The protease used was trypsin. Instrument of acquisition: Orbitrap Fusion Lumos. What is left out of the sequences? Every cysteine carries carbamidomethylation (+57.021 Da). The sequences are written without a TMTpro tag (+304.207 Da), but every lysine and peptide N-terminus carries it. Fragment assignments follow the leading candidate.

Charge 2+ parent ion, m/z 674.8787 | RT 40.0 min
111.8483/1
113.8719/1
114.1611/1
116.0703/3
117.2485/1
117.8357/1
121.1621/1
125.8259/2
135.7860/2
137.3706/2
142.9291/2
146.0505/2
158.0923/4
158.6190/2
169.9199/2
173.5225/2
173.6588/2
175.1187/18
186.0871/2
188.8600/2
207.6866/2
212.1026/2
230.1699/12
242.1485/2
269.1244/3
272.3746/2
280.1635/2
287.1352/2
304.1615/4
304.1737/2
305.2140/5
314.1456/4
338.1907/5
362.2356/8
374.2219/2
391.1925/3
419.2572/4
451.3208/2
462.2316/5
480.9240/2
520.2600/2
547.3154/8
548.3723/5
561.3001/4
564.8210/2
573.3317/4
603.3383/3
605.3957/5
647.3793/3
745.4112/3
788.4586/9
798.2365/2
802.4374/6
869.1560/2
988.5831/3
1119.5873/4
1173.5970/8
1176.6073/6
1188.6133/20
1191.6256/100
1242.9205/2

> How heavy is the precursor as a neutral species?
1347.743 Da, which is the difference m/z − 1.00728 multiplied by 2.

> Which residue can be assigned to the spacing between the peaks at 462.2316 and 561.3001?
The gap amounts to 99.0685; the matching residue is valine (V) at residue mass 99.0684.

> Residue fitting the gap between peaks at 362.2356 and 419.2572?
The two peaks differ by 57.0216; this matches glycine (G), residue mass 57.0215.

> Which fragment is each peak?
175.1187 [y1 +R]; 304.1615 [y2 +E]; 391.1925 [y3 +S]; 462.2316 [y4 +A]; 561.3001 [y5 +V]; 802.4374 [y7 +QL]; 362.2356 [b1 +G]; 419.2572 [b2 +G]; 547.3154 [b3 +Q]; 788.4586 [b5 +QL]; 158.0923 [y1-NH3]; 287.1352 [y2-NH3]; 314.1456 [int. GQQ]; 305.2140 [whole tag]

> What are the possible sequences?
GGQQLVASER
Probability correct: 99%

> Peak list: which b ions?
b1, b2, b3 and b5.